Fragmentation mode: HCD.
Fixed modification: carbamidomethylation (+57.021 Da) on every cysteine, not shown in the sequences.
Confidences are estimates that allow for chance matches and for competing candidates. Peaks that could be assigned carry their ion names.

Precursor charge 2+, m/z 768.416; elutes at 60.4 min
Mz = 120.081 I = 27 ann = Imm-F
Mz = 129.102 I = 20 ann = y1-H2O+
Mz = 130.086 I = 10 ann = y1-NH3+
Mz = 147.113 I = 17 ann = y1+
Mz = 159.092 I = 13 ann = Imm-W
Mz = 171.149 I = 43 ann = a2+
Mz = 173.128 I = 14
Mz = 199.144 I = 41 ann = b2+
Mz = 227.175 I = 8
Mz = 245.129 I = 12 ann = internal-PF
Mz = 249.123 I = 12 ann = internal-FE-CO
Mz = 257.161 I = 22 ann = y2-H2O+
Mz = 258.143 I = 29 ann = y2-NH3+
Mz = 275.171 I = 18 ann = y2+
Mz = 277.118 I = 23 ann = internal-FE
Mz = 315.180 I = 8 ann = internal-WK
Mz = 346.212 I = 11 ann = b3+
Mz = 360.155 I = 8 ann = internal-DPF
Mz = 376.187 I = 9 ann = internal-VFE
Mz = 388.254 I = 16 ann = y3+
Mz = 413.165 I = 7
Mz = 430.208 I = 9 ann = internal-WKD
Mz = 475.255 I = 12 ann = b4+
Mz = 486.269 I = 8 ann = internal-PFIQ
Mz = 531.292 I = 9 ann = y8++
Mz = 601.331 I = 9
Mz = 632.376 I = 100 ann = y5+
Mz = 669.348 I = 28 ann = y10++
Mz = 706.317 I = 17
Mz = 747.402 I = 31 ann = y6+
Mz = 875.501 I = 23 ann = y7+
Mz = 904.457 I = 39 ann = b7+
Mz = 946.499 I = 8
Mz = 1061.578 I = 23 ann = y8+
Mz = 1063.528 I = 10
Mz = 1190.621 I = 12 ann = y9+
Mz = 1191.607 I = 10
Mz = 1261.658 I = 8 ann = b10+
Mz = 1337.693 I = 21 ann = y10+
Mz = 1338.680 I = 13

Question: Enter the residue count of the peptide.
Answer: 12 residues long.

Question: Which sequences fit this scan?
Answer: VVFEWKDPFIQK (near certain, 99%)